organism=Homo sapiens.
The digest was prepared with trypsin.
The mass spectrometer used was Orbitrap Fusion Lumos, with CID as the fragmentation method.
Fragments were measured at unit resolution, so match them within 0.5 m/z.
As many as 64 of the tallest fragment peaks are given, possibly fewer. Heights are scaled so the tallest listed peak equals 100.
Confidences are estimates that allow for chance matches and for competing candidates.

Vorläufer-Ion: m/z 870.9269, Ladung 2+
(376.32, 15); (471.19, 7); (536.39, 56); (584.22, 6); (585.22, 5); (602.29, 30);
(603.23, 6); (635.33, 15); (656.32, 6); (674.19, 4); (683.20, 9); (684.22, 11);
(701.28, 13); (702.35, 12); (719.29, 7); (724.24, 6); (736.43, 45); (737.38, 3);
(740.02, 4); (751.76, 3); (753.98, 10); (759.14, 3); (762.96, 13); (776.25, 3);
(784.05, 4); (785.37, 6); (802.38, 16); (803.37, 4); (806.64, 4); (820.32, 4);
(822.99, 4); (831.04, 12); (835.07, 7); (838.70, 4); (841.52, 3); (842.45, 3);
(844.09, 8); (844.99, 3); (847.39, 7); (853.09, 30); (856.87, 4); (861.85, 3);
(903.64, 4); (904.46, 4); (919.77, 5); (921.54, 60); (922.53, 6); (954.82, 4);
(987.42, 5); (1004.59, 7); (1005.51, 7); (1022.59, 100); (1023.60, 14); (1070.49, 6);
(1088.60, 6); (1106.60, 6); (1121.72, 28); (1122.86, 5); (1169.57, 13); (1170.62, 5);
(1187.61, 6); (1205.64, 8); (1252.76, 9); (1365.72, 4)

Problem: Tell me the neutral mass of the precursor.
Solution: Multiplying (m/z − 1.00728) by 2 gives a neutral mass of 1739.839 Da.

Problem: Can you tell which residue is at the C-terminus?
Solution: Lysine, K.

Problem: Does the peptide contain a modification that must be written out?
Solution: Yes, record carbamidomethylation on C13 and a TMT 6/10/11-plex tag on K14.

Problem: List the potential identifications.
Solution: ESTGNMVTGQTVC[Carbamidomethyl]K[TMT6plex], probability 0.99

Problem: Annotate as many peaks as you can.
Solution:
376.32,y1
471.19,b5-H2O
536.39,y2
602.29,b6-H2O
635.33,y3
684.22,y10²⁺
701.28,b7-H2O
719.29,b7
736.43,y4
737.38,y4 iso1
753.98,y12-H2O²⁺
762.96,y12²⁺
802.38,b8-H2O
806.64,y13²⁺
820.32,b8
921.54,y6
922.53,y6 iso1
987.42,b10-H2O
1004.59,y7-H2O
1005.51,b10
1022.59,y7
1023.60,y7 iso1
1088.60,b11-H2O
1106.60,b11
1121.72,y8
1122.86,y8 iso1
1187.61,b12-H2O
1205.64,b12
1252.76,y9
1365.72,b13